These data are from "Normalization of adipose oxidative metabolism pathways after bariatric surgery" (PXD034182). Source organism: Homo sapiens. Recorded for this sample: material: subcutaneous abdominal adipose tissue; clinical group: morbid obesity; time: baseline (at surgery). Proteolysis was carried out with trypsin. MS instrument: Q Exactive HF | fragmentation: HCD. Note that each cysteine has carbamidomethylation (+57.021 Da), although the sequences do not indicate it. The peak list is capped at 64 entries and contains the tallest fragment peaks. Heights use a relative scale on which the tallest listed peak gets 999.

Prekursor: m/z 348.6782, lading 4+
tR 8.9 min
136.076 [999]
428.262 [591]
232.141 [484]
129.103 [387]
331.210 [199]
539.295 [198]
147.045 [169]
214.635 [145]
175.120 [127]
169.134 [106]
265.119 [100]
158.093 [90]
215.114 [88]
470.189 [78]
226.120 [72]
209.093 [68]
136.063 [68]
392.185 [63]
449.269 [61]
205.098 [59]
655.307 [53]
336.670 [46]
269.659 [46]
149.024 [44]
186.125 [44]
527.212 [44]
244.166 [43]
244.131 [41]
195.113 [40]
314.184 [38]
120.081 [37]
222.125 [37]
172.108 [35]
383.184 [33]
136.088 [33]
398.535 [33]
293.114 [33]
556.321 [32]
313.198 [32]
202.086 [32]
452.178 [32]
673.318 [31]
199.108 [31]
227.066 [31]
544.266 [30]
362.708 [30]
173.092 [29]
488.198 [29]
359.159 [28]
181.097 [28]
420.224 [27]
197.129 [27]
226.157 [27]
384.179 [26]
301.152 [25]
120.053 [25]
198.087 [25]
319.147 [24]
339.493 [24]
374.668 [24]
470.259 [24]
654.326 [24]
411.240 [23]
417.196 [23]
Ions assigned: 175.120 y1 | 232.141 y2 | 331.210 y3 | 428.262 y4 | 214.635 y4 2+ | 556.321 y5 | 293.114 b2 | 158.093 y1-NH3 | 215.114 y2-NH3 | 313.198 y3-H2O | 314.184 y3-NH3 | 411.240 y4-NH3 | 539.295 y5-NH3 | 362.708 y7-NH3 2+ | 420.224 y8-NH3 2+ | 265.119 a2 | 169.134 int PV-CO | 186.125 int GK | 197.129 int PV | 226.120 int QP | 244.131 int DK | 301.152 int KDG | 359.159 int DKD | 488.198 int EDKD | 136.076 Y immonium
Possible identities: {"YEDKDGKQPVGR": "firm, 99%"}
Chemical formula: C59H94N18O21
Theoretical neutral mass: 1390.6841 Da
Bond coverage: 6 of 11
Residues the ladder does not order: Y1-E2, D3-K7